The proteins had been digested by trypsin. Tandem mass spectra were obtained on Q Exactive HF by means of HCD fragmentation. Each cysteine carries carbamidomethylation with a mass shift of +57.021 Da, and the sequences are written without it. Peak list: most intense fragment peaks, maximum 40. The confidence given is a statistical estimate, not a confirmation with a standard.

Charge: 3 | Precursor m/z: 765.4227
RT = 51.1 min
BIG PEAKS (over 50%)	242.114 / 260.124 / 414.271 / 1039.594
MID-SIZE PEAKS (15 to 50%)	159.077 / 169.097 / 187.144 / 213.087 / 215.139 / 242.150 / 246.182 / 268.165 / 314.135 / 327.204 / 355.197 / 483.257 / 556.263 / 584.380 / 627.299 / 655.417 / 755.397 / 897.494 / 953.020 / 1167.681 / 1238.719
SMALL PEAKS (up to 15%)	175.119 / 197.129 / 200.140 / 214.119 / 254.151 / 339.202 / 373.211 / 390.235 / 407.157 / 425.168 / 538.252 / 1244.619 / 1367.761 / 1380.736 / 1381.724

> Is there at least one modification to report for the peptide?
No, none.

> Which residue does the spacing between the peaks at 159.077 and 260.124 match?
The observed gap, 101.047, agrees with the residue mass of threonine (T), 101.048.

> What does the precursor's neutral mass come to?
M = (m/z − 1.00728) × 3 = 2293.246 Da.

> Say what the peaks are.
* 246.18 = y2
* 414.27 = y4
* 584.38 = y6
* 655.42 = y7
* 1039.59 = y10
* 1167.68 = y11
* 1238.72 = y12
* 1367.76 = y13
* 897.49 = y17^2+
* 159.08 = b2
* 260.12 = b3
* 373.21 = b4
* 953.02 = y18-NH3^2+
* 242.11 = b3-H2O
* 355.20 = b4-H2O
* 483.26 = b5-H2O
* 169.10 = internal PA
* 187.14 = internal TL-CO
* 197.13 = internal TL-H2O
* 200.14 = internal AK
* 213.09 = internal PD
* 215.14 = internal TL
* 242.15 = internal LQ
* 268.17 = internal GLP
* 314.14 = internal PDT
* 327.20 = internal KPT
* 339.20 = internal LQP
* 556.26 = internal PDTLE
* 627.30 = internal PDTLEA

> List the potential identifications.
TGTLQPDTLEAKPTWAGLPAVK (0.99)

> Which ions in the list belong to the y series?
y2, y4, y6, y7, y10, y11, y12, y13 and y17.

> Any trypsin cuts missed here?
It has none.

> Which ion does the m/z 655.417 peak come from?
The m/z 655.417 peak is y7, meaning the last 7 residues (AGLPAVK), charge 1+.

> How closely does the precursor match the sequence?
Calculated m/z 765.4179 implies an error of +6.3 ppm.